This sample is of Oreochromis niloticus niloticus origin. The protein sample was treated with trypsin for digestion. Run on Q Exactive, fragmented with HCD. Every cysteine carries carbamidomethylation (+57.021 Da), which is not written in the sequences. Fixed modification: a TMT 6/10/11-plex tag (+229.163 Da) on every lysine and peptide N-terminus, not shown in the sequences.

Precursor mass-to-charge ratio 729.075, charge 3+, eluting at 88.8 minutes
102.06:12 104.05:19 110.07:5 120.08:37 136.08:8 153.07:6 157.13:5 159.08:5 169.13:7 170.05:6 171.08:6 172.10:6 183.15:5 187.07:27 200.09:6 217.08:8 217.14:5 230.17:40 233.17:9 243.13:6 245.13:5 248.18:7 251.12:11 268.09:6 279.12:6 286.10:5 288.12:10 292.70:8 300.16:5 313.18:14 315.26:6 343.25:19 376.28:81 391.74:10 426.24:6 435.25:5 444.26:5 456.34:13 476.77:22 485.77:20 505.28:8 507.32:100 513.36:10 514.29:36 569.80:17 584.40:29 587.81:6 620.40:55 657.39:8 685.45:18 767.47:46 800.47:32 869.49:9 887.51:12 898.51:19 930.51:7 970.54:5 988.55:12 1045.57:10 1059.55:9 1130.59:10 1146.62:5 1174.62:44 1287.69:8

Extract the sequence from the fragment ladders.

The precursor, m/z 729.075 with charge state 3+, has neutral mass 2184.203 Da.

y series, read from the C-terminus, beginning at water plus a proton (19.018):
y1 376.28: +357.26 = K(+229.16)
y2 507.32: +131.04 = M
y3 620.40: +113.08 = L/I
y4 767.47: +147.07 = F
y5 898.51: +131.04 = M
Between the last y ion and the whole peptide (MH+): 1286.70 = residues left unassigned

b ions read from the N-terminal end; the starting point is a proton (1.007):
b1 343.25: +342.24 = L/I with the terminal +229.16
b2 456.34: +113.09 = L/I
b3 513.36: +57.02 = G
b4 584.40: +71.04 = A
b5 685.45: +101.05 = T
b6 800.47: +115.02 = D
b7 887.51: +87.04 = S
b8 988.55: +101.04 = T
b9 1045.57: +57.02 = G
b10 1174.62: +129.05 = E
b11 1287.69: +113.07 = L/I

Peptide matched to the spectrum: IIGATDSTGELMFLMK, computed mass 2184.194 Da. The ladders do not distinguish L from I.

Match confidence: high
Fragment annotation: [(102.06, "E immonium"), (104.05, "M immonium"), (120.08, "F immonium"), (159.08, "int(TG)"), (187.07, "int(GE)"), (217.08, "int(TD)"), (217.14, "int(LM-28)"), (230.17, "tag ion"), (243.13, "int(EL)"), (245.13, "int(LM)"), (251.12, "int(MF-28)"), (279.12, "int(MF)"), (288.12, "int(ATD)"), (300.16, "int(GEL)"), (315.26, "a1"), (343.25, "b1"), (376.28, "y1"), (456.34, "b2"), (507.32, "y2"), (513.36, "b3"), (584.40, "b4"), (620.40, "y3"), (685.45, "b5"), (767.47, "y4"), (800.47, "b6"), (869.49, "b7-18"), (887.51, "b7"), (898.51, "y5"), (970.54, "b8-18"), (988.55, "b8"), (1045.57, "b9"), (1146.62, "a10"), (1174.62, "b10"), (1287.69, "b11")]